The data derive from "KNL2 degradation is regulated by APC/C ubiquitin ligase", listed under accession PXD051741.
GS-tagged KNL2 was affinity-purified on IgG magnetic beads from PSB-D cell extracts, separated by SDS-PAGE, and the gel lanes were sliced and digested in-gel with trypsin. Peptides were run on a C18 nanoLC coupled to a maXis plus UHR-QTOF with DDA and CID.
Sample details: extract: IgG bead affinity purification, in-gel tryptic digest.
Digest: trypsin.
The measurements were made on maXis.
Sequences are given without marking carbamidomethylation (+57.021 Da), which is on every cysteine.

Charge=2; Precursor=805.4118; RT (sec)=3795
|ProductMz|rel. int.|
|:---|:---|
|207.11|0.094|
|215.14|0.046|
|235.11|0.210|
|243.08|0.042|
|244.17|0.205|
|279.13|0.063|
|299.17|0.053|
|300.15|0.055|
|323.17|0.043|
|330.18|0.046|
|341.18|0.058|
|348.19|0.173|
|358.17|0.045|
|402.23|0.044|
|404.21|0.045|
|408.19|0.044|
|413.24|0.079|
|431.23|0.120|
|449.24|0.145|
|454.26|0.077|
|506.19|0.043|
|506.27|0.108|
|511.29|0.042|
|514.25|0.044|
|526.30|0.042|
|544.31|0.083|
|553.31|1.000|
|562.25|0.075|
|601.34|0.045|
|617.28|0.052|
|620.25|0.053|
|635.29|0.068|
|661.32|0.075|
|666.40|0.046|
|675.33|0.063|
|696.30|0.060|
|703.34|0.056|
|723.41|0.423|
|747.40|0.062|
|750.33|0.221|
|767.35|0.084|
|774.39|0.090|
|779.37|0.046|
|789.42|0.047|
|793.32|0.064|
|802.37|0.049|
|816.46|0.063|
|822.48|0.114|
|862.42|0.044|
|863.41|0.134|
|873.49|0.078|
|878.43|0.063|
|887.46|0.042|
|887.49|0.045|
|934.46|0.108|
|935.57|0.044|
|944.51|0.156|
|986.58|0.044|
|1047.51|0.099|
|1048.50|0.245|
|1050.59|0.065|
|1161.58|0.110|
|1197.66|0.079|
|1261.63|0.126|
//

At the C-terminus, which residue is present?
The residue is lysine (K).

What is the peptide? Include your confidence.
SFLTLNALN[+0.9840]EFDPK
How sure: fairly high

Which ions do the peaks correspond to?
207.11 (a2+), 235.11 (b2+), 244.17 (y2+), 299.17 (internal-LNA), 300.15 (internal-ALN[+0.9840]), 330.18 (b3-H2O+), 341.18 (y3-H2O+), 348.19 (b3+), 431.23 (b4-H2O+), 449.24 (b4+), 506.27 (y4+), 544.31 (b5-H2O+), 747.40 (b7+), 750.33 (y6+), 863.41 (y7+), 934.46 (y8+), 1048.50 (y9+), 1161.58 (y10+)

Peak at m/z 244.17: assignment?
m/z 244.17 is assigned as y2+, that is, the last 2 residues (PK), charge 1+.